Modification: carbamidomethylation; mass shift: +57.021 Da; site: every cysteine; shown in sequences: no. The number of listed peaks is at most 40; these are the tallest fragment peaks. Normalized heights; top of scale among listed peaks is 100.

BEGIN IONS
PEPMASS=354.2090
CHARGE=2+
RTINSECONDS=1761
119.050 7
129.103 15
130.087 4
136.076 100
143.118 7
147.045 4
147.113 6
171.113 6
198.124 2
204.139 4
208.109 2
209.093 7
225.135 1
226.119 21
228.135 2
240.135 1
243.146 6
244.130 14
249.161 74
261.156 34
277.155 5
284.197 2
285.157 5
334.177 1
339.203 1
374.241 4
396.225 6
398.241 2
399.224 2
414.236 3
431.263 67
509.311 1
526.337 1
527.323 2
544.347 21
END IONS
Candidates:
  YLGLNK | 98%
Monoisotopic mass: 706.4014 Da
Error: +2.9 ppm
Precursor neutral mass: 706.403 Da
Order not shown by the fragments: none
Annotated peaks: 129.103 y1-H2O; 130.087 y1-NH3; 136.076 immonium Y; 143.118 internal LG-CO; 147.113 y1; 171.113 internal LG; 228.135 internal LN; 243.146 y2-H2O; 244.130 y2-NH3; 249.161 a2; 261.156 y2; 277.155 b2; 284.197 internal LGL; 285.157 internal GLN; 334.177 b3; 374.241 y3; 398.241 internal LGLN; 414.236 y4-NH3; 431.263 y4; 527.323 y5-NH3; 544.347 y5

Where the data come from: Derived from Homo sapiens. MS/MS fragmentation: HCD.